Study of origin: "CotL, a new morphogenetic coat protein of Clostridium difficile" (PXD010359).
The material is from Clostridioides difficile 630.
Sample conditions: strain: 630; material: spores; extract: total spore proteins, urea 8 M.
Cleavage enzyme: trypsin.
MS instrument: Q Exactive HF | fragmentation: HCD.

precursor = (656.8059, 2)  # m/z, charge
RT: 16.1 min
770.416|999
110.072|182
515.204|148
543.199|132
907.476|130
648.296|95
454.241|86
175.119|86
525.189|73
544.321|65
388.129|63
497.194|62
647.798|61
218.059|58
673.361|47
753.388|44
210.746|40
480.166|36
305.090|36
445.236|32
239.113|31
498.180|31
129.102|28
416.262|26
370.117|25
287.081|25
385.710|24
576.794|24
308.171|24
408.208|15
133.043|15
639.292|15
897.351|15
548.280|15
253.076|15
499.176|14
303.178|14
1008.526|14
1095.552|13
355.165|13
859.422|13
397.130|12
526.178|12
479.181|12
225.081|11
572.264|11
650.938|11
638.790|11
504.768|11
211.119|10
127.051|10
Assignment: C[Carbamidomethyl]GSTHPEQLQR (0.99)
Formula: C52H85N19O19S
Monoisotopic mass: 1311.5990 Da
Intensity explained: 86%
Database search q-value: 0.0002
Protein match: Phosphoglucosamine mutase (glmM, Q18CL0)
Protein positions: 216-226
Neutral mass: 1311.597 Da
Stretches of unproven order: none
Peak identities:
imm(H)	110.072
a1	133.043
y1	175.119
TH-28 internal	211.119
b2	218.059
TH internal	239.113
b3-18	287.081
y2	303.178
b3	305.090
y6(2+)	385.710
b4-18	388.129
y3	416.262
y7-18(2+)	445.236
y7(2+)	454.241
y8(2+)	504.768
a5	515.204
b5-18	525.189
b5	543.199
y4	544.321
y9(2+)	548.280
y10(2+)	576.794
precursor-18(2+)	647.798
precursor-17(2+)	648.296
y5	673.361
y6-17	753.388
y6	770.416
b8	897.351
y7	907.476
y8	1008.526
y9	1095.552